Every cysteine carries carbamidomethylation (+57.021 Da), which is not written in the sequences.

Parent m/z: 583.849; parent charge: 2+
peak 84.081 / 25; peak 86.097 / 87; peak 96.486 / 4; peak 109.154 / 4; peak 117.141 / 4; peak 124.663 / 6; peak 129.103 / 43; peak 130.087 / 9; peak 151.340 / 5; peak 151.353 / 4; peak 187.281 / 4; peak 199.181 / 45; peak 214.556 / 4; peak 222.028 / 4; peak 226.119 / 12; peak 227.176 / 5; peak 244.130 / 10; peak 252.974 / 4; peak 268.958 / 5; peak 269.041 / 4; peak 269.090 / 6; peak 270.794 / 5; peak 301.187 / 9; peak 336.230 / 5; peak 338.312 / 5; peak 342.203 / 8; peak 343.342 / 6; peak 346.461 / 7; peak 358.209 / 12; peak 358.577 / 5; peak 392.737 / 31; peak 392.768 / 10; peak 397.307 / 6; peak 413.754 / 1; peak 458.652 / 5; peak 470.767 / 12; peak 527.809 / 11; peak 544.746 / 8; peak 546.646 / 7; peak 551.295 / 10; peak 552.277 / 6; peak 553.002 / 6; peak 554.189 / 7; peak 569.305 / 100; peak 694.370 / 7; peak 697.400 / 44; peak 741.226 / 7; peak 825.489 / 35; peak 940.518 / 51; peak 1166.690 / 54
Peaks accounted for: y(3) at 301.187; y(4) at 358.209; y(6) at 569.305; y(7) at 697.400; y(8) at 825.489; y(9) at 940.518; y(9)(2+) at 470.767; b(2) at 227.176; b(3) at 342.203; y(1)-H2O at 129.103; y(1)-NH3 at 130.087; y(6)-NH3 at 552.277; a(2) at 199.181; p at 1166.690; int. DK at 244.130; Imm-K-NH3 at 84.081; Imm-L/I at 86.097
Call: LLDKKPNGPGK
Conf.: very strong, 99%
Lower-ranked matches: nothing close
PTMs: none
Formula: C52H91N15O15
Calculated monoisotopic mass: 1165.6819 Da
Intensity explained: 72%
Bond coverage: 6 of 10
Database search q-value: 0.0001
Order not shown by the fragments: P6-N7, P9-K11

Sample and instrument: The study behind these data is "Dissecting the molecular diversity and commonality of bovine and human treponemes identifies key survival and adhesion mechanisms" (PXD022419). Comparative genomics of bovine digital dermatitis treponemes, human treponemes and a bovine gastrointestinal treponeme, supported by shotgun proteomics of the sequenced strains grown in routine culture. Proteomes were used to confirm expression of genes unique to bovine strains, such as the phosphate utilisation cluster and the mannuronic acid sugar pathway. Digestion enzyme: trypsin. Recorded on Q Exactive.